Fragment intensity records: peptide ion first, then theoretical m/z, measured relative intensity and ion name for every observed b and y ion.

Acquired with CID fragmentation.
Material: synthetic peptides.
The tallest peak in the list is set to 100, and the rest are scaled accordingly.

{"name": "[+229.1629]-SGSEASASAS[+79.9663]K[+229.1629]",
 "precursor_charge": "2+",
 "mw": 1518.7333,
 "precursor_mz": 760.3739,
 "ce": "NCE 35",
 "mz_array": [1203.546, 1146.524, 1144.472, 977.474, 930.450, 906.437, 859.412, 819.405, 772.380, 748.367, 701.343, 661.335, 614.311, 602.276, 590.298, 543.274, 530.250, 465.728, 461.256, 430.210, 386.694, 376.276, 374.224, 317.202],
 "intensity_array": [2, 10, 12, 15, 20, 15, 19, 34, 10, 29, 54, 44, 17, 18, 58, 16, 16, 6, 8, 5, 6, 100, 8, 3],
 "assignment": ["y10", "y9", "b10", "b9", "y7", "b8", "y6", "b7", "y5", "b6", "y4", "b5", "y3", "y10 2+", "b4", "y2", "y8 2+", "y7 2+", "b3", "y6 2+", "y5 2+", "y1", "b2", "b1"]}

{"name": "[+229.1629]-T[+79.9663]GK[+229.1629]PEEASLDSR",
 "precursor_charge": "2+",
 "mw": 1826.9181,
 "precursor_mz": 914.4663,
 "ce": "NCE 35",
 "mz_array": [1566.782, 1451.755, 1417.748, 1360.727, 1251.639, 1180.602, 1051.559, 1003.469, 906.416, 827.410, 825.464, 783.894, 777.374, 726.381, 709.378, 680.867, 648.331, 577.294, 490.262, 411.184, 377.178, 262.151],
 "intensity_array": [49, 4, 46, 4, 3, 9, 8, 100, 1, 6, 49, 4, 31, 4, 70, 2, 26, 6, 3, 15, 3, 31],
 "assignment": ["b10", "b9", "y11", "y10", "b7", "b6", "b5", "y9", "y8", "b11 2+", "b3", "b10 2+", "y7", "b9 2+", "y11 2+", "y10 2+", "y6", "y5", "y4", "b1", "y3", "y2"]}

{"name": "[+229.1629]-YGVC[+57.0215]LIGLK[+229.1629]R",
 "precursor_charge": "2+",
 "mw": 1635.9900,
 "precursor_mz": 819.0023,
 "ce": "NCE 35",
 "mz_array": [1462.886, 1244.771, 1187.750, 1105.628, 1088.681, 992.544, 935.522, 928.651, 822.438, 815.566, 731.946, 709.354, 702.482, 645.461, 622.889, 594.378, 549.323, 544.844, 532.377, 450.255, 408.287, 393.234],
 "intensity_array": [88, 100, 12, 17, 86, 27, 65, 30, 29, 5, 70, 48, 72, 20, 15, 6, 54, 8, 23, 49, 2, 45],
 "assignment": ["b9", "y9", "y8", "b8", "y7", "b7", "b6", "y6", "b5", "y5", "b9 2+", "b4", "y4", "y3", "y9 2+", "y8 2+", "b3", "y7 2+", "y2", "b2", "y5 2+", "b1"]}

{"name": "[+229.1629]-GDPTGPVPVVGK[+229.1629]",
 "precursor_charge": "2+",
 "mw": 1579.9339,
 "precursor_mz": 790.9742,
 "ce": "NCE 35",
 "mz_array": [1294.757, 1205.673, 1179.730, 1148.651, 1082.677, 1049.583, 981.629, 950.514, 924.608, 853.462, 827.555, 754.393, 728.487, 657.341, 631.434, 600.319, 590.369, 532.366, 499.271, 433.297, 402.219, 376.276, 287.192],
 "intensity_array": [1, 3, 98, 12, 3, 10, 15, 2, 15, 32, 2, 3, 70, 12, 2, 8, 3, 19, 1, 22, 100, 4, 6],
 "assignment": ["y11", "b11", "y10", "b10", "y9", "b9", "y8", "b8", "y7", "b7", "y6", "b6", "y5", "b5", "y4", "b4", "y10 2+", "y3", "b3", "y2", "b2", "y1", "b1"]}

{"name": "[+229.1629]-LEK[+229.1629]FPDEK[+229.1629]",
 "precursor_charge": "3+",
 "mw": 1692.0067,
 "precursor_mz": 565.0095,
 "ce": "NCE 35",
 "mz_array": [976.623, 864.466, 717.398, 675.887, 659.376, 620.345, 611.366, 594.855, 537.342, 505.318, 488.815, 472.297, 415.281, 376.276, 359.203, 343.254],
 "intensity_array": [1, 4, 21, 7, 7, 3, 12, 100, 3, 46, 25, 8, 13, 7, 2, 4],
 "assignment": ["b4", "y5", "y4", "y7 2+", "b7 2+", "y3", "y6 2+", "b6 2+", "b5 2+", "y2", "b4 2+", "b2", "b3 2+", "y1", "y4 2+", "b1"]}

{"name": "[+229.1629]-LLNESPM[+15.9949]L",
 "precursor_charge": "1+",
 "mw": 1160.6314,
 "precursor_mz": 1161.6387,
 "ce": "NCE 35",
 "mz_array": [1030.544, 883.509, 819.392, 786.456, 699.424, 570.381, 456.338, 376.190, 343.254],
 "intensity_array": [10, 2, 4, 100, 48, 14, 9, 3, 2],
 "assignment": ["b7", "b6", "y7", "b5", "b4", "b3", "b2", "y3", "b1"]}

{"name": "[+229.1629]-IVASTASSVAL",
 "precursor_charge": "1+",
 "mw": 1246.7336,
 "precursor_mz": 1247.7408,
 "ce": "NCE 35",
 "mz_array": [1116.646, 1045.609, 946.541, 859.509, 772.477, 701.440, 600.392, 513.360, 442.323],
 "intensity_array": [100, 42, 27, 35, 27, 14, 11, 11, 8],
 "assignment": ["b10", "b9", "b8", "b7", "b6", "b5", "b4", "b3", "b2"]}